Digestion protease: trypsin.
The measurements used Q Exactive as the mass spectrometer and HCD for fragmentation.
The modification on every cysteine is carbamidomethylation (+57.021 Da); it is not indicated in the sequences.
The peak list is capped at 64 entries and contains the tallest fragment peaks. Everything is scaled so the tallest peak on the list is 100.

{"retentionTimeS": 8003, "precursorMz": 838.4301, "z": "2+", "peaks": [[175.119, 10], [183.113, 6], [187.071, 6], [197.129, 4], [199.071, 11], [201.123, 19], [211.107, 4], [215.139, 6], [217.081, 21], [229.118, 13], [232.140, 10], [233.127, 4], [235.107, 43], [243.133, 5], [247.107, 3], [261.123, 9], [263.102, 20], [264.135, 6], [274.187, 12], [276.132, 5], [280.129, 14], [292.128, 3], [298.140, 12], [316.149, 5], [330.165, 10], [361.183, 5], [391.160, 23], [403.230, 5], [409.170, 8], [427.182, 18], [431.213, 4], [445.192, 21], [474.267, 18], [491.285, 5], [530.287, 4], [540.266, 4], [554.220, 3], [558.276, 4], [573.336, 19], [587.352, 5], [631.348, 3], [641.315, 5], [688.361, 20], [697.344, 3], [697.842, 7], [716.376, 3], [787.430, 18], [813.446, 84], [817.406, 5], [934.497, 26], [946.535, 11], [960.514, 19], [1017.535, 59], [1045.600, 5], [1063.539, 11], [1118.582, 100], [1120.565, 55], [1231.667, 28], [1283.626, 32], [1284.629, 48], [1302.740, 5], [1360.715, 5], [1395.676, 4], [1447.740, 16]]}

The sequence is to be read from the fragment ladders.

The precursor's neutral mass is 1674.846 Da, given m/z 838.4301 and charge 2+.

Beginning at water plus a proton (19.018), read the y ions from the C-terminus:
y1 175.119: +156.101 = R
y2 232.140: +57.021 = G
y3 361.183: +129.043 = E
y4 474.267: +113.084 = L/I
y5 587.352: +113.085 = L/I
y7 813.446: +226.094 = a gap that could be E + P
y8 960.514: +147.068 = F
y9 1017.535: +57.021 = G
y10 1118.582: +101.047 = T
y11 1231.667: +113.085 = L/I
y12 1360.715: +129.048 = E
y13 1447.740: +87.025 = S
From the last y ion up to MH+: 228.11 = a gap that could be D + L/I, or E + V, or M + P

Reading from the N-terminal end, the b series starts at a proton (1.007):
b2 229.118: +228.111 = a gap that could be D + L/I, or E + V, or M + P
b3 316.149: +87.031 = S
b4 445.192: +129.043 = E
b5 558.276: +113.084 = L/I

From these steps alone: <228.111>SELTGF<226.094>LLEGR. Each L may be isoleucine.

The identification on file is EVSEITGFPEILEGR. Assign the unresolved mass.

The gap of 228.111 is EV, calculated 228.111.
The gap of 226.094 is PE, calculated 226.095.
Its calculated mass is 1674.846 Da, and the precursor gives 1674.846.

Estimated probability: 0.99
Matched peaks: y10 at 1118.582, y7 at 813.446, y9 at 1017.535, y11 at 1231.667, int SE at 217.081, b4 at 445.192, a2 at 201.123, y8 at 960.514, b4-H2O at 427.182, y4 at 474.267, y13 at 1447.740, b2 at 229.118, b3-H2O at 298.140, int SE-H2O at 199.071, y1 at 175.119, y2 at 232.140, int SEI at 330.165, int EG at 187.071, int IT at 215.139, y12 at 1360.715, y3 at 361.183, y5 at 587.352, int EI at 243.133, b6-H2O at 641.315, b3 at 316.149, int IT-H2O at 197.129, b5-H2O at 540.266, b2-H2O at 211.107, int SEIT at 431.213, b5 at 558.276
Probable co-eluting peptide: DFQYGEFVDVAEVR (2+, m/z 837.39): b2 at 263.102, y2 at 274.187, b3 at 391.160, y3 at 403.230, b4 at 554.220, y5 at 573.336, y6 at 688.361, y7 at 787.430, y8 at 934.497, y9 at 1063.539, y10 at 1120.565, y11 at 1283.626